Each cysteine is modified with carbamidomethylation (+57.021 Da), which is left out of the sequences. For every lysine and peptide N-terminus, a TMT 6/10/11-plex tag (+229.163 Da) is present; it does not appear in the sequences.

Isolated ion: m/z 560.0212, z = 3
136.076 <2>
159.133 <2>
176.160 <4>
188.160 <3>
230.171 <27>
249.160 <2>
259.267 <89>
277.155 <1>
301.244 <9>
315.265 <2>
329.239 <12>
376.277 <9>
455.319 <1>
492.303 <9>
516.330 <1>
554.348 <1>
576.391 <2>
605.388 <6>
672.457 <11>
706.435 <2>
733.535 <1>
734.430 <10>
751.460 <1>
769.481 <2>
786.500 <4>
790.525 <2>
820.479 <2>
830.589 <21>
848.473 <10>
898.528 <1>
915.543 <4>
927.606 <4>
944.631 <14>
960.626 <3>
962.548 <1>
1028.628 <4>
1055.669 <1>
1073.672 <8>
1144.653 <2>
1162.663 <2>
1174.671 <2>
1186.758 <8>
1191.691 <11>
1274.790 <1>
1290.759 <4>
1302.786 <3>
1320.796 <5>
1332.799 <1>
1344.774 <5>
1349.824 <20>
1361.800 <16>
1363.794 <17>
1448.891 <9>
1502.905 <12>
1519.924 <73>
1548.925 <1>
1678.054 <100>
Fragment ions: y1 = 376.277, y2 = 733.535, y3 = 830.589, y4 = 944.631, y5 = 1073.672, y6 = 1186.758, y7 = 1349.824, b1 = 329.239, b2 = 492.303, b3 = 605.388, b4 = 734.430, b5 = 848.473, b7 = 1302.786, y4-NH3 = 927.606, y5-H2O = 1055.669, y7-NH3 = 1332.799, a1 = 301.244, a4 = 706.435, a5 = 820.479, a7 = 1274.790, parent-NH3^3+ = 554.348, parent = 1678.054, immonium Y = 136.076, tag ion = 230.171
Interpretation: VYLENPKK - 0.99
PTMs: only the fixed ones
Elemental formula: C70[13C]12H135N14[15N]3O19
Precursor error: -1.0 ppm
Source protein: Sporulation protein YdcC (ydcC, P96619)
Protein positions: 77-84

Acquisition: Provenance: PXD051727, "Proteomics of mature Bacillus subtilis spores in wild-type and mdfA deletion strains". Biological source: Bacillus subtilis PY79. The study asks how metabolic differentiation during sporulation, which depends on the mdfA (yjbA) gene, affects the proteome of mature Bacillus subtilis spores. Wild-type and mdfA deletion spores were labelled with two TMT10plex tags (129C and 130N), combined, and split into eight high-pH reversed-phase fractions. Conditions of this sample: strain: PY79; material: mature spores; extract: high pH reversed-phase peptide fraction; fraction: 6. Proteolytic enzyme: trypsin. Mass spectrometer used: Orbitrap Fusion.